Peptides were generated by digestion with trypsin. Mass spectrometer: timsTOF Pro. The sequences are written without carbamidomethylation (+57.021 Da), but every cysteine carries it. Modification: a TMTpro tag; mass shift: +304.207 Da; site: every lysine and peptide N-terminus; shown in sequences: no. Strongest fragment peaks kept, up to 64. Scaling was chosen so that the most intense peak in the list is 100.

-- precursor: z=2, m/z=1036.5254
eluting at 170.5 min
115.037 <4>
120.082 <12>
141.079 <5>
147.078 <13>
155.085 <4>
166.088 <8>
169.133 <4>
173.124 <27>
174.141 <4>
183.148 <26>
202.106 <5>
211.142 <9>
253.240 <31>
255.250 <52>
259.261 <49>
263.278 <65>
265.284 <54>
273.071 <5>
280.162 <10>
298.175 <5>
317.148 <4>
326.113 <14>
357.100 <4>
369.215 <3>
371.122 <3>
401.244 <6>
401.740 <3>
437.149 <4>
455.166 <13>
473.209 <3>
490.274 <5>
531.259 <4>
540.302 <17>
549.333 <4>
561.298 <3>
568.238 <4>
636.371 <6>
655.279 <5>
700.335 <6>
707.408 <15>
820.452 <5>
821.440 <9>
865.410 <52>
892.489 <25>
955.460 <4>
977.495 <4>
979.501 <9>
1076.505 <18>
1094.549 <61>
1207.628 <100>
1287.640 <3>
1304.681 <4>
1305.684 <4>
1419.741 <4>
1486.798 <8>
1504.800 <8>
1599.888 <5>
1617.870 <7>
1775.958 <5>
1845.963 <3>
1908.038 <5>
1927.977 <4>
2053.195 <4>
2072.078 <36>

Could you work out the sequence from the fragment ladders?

Precursor m/z = 1036.5254, charge = 2+, neutral mass = 2071.036 Da.

y series from the C-terminal end, starting value H2O + H+ (19.018):
y1 166.088: +147.070 = F
y2 326.113: +160.025 = C(+57.02)
y3 455.166: +129.053 = E
y4 568.238: +113.072 = L/I
y5 655.279: +87.041 = S
y7 865.410: +210.131 = a gap that could be L/I + P
Final y -> MH+: 1206.63 = an open gap

b series (read from the N-terminus; start 1.007, a proton):
b2 549.333: +548.326 = a gap that could be F + P, or L/I + M, after taking off the terminal +304.21
b3 636.371: +87.038 = S
b4 707.408: +71.037 = A
b5 821.440: +114.032 = N
b6 892.489: +71.049 = A
b8 1094.549: +202.060 = a gap that could be A + M, or D + S
b9 1207.628: +113.079 = L/I
b10 1304.681: +97.053 = P
b12 1504.800: +200.119 = a gap that could be L/I + S, or T + V
b13 1617.870: +113.070 = L/I
Interval from the last b ion to the full peptide (MH+ less H2O): 436.16 = an open gap

Given the precursor mass, the b ion at 1304.681 and the y ion at 655.279 break bonds that are 113.09 apart: L/I

Reading, N- to C-terminus: <gap 548.326>SANA<gap 202.060>LPLSLECF (unresolved stretches are given as masses). L = Leu or Ile.

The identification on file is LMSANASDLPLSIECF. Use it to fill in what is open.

The gap of 548.326 is [+304.2071]-LM, calculated 548.332.
The gap of 202.060 is SD, calculated 202.059.
Whole peptide: calculated 2071.029 Da, measured 2071.036.

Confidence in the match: secure, 99%
Identified fragments: b9 at 1207.628, b8 at 1094.549, y7 at 865.410, int(LP-CO) at 183.148, b6 at 892.489, int(PLSIE) at 540.302, b4 at 707.408, y2 at 326.113, y3 at 455.166, imm(F) at 120.082, b7 at 979.501, int(LP) at 211.142, b5 at 821.440, b12-H2O at 1486.798, b12 at 1504.800, y1 at 166.088, b13 at 1617.870, int(PLSIEC) at 700.335, b3 at 636.371, b13-H2O at 1599.888, int(PLS) at 298.175, y5 at 655.279, b2 at 549.333, y4 at 568.238, b10 iso1 at 1305.684, b10 at 1304.681, y3-H2O at 437.149, b10-NH3 at 1287.640